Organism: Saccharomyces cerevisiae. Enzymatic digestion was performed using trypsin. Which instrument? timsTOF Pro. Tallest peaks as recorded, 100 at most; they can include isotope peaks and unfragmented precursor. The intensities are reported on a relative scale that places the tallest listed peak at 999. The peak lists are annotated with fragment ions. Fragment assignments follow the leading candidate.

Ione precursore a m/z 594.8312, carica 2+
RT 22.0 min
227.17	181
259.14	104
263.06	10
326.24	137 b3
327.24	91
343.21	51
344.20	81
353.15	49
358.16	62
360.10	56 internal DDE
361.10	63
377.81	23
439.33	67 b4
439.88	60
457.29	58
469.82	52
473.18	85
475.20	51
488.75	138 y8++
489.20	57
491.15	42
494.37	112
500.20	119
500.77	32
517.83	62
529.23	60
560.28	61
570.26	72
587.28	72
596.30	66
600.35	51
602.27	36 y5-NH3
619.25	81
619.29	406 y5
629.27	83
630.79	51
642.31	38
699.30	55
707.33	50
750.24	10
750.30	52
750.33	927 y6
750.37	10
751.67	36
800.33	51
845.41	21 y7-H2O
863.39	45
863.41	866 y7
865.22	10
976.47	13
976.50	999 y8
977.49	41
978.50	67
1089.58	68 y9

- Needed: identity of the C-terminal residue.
  Lysine, i.e. K.

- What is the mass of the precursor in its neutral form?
  Computed: 1187.648 Da. Method: (m/z − 1.00728) × 2.

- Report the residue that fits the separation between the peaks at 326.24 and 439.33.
  They sit 113.09 apart, and that matches leucine or isoleucine (L/I) (residue mass 113.08).

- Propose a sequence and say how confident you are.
  * VLLLMLDDEK	0.99

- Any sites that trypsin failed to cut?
  None present.